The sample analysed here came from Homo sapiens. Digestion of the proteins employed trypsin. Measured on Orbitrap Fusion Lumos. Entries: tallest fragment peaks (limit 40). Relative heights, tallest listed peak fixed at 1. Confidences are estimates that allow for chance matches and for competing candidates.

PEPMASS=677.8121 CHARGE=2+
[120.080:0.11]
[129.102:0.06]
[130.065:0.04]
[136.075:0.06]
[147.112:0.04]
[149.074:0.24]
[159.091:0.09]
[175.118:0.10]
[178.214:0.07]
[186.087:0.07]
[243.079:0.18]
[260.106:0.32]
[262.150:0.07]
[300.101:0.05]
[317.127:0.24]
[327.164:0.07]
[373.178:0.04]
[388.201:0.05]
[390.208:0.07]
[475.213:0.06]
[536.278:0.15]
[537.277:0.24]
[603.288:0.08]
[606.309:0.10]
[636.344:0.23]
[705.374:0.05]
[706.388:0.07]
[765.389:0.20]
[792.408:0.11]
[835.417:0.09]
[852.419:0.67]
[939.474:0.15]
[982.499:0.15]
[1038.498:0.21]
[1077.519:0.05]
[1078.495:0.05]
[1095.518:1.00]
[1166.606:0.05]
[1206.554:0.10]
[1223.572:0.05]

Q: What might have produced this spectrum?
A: MQGWSEVFQSR (0.99)

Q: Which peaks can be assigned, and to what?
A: 120.080 (immonium F), 159.091 (immonium W), 175.118 (y1), 186.087 (internal QG), 243.079 (b2-17), 260.106 (b2), 262.150 (y2), 300.101 (b3-17), 317.127 (b3), 373.178 (y3-17), 390.208 (y3), 537.277 (y4), 603.288 (y10-18^2), 636.344 (y5), 765.389 (y6), 852.419 (y7), 1038.498 (y8), 1078.495 (y9-17), 1095.518 (y9), 1206.554 (y10-17), 1223.572 (y10)

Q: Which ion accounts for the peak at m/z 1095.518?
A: At m/z 1095.518: y9, corresponding to the last 9 residues (GWSEVFQSR), charge 1+.

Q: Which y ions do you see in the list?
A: y1, y2, y3, y4, y5, y6, y7, y8, y9 and y10.